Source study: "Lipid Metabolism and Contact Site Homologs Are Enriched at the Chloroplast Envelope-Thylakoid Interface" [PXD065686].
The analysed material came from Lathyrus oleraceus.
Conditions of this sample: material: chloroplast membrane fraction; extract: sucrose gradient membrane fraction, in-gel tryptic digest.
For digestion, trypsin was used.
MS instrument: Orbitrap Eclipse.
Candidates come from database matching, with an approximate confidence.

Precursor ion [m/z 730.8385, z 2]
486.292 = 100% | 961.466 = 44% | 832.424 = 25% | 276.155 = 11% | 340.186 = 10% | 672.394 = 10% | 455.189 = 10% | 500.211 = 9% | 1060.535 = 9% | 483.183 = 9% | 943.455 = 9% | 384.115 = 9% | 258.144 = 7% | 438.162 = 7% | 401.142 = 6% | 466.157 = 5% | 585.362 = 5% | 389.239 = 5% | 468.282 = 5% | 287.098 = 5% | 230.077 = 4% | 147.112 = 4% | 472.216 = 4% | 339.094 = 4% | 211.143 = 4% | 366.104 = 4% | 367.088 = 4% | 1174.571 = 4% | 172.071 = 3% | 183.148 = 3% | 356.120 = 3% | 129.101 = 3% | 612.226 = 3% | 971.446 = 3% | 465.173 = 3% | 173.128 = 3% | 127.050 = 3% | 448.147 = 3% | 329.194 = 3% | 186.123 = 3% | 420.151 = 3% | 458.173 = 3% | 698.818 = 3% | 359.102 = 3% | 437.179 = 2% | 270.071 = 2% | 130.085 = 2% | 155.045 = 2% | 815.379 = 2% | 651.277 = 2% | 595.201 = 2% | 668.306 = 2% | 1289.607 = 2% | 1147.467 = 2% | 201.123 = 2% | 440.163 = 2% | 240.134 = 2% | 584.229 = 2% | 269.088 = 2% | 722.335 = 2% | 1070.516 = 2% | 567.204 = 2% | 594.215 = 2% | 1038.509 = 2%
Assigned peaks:
486.292,y4
961.466,y8
832.424,y7
276.155,y2
340.186,int. PLE
672.394,y6
500.211,b5
1060.535,y9
483.183,b5-NH3
943.455,y8-H2O
384.115,b4-NH3
258.144,y2-H2O
401.142,b4
585.362,y5
389.239,y3
468.282,y4-H2O
287.098,b3
230.077,int. NN(deam)
147.112,y1
472.216,a5
211.143,int. PL
1174.571,y10
172.071,b2
183.148,int. PL-CO
129.101,y1-H2O
612.226,b6-NH3
270.071,b3-NH3
130.085,y1-NH3
155.045,b2-NH3
1289.607,y11
269.088,b3-H2O
Peptide call: GNN(deam)NVEC(cam)SVPLEK 0.98
Elemental formula: C59H97N17O24S | Calculated monoisotopic mass: 1459.6613 Da | Matched intensity: 77% | Bonds covered: 11 of 12 | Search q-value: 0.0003 | Organism: Pisum sativum | Measured neutral mass: 1459.662 Da